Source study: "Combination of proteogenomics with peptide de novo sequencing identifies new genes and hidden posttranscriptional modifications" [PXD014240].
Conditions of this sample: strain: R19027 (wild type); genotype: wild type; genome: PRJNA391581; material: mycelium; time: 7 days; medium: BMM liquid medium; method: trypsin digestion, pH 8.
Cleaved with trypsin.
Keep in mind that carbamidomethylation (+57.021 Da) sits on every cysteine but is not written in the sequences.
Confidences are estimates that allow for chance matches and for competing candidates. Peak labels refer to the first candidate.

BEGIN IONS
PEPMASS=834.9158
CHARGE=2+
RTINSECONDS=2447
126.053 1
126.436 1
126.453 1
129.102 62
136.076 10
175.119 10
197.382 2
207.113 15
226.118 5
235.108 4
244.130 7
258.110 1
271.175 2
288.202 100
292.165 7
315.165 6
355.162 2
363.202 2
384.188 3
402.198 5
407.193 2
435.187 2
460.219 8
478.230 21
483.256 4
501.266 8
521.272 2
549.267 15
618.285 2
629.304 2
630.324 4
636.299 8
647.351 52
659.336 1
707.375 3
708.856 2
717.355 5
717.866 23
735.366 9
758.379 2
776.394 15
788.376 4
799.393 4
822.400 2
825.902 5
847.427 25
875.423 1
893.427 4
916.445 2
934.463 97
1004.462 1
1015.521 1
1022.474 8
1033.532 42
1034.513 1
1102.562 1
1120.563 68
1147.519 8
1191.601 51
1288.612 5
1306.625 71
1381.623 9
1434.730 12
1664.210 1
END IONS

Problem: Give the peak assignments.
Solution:
175.12  y1
288.20  y2
647.35  y5
776.39  y6
847.43  y7
934.46  y8
1033.53  y9
1120.56  y10
1191.60  y11
1306.63  y12
1434.73  y13
717.87  y13(2+)
799.39  y14(2+)
235.11  b2
363.20  b3
478.23  b4
549.27  b5
636.30  b6
735.37  b7
822.40  b8
1022.47  b10
1381.62  b13
271.18  y2-NH3
630.32  y5-NH3
758.38  y6-H2O
916.45  y8-H2O
1015.52  y9-H2O
1102.56  y10-H2O
1288.61  y12-H2O
708.86  y13-H2O(2+)
460.22  b4-H2O
618.29  b6-H2O
717.36  b7-H2O
875.42  b9-H2O
1004.46  b10-H2O
207.11  a2
521.27  a5
707.38  a7
825.90  precursor-H2O(2+)
244.13  KD internal
292.17  YK internal
315.17  KDA internal
402.20  KDAS internal
407.19  YKD internal
136.08  immonium Y

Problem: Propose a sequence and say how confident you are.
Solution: AYKDASVSAEPFDIR
Probability correct: 99%
Other candidates: n/a

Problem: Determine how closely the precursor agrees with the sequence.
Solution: m/z (calc) = 834.9150; error = +0.9 ppm.

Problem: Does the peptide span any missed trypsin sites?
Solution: After K3; 1 in total.

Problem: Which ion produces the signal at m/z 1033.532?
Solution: The signal at m/z 1033.532 is annotated y9: the last 9 residues (VSAEPFDIR), charge 1+.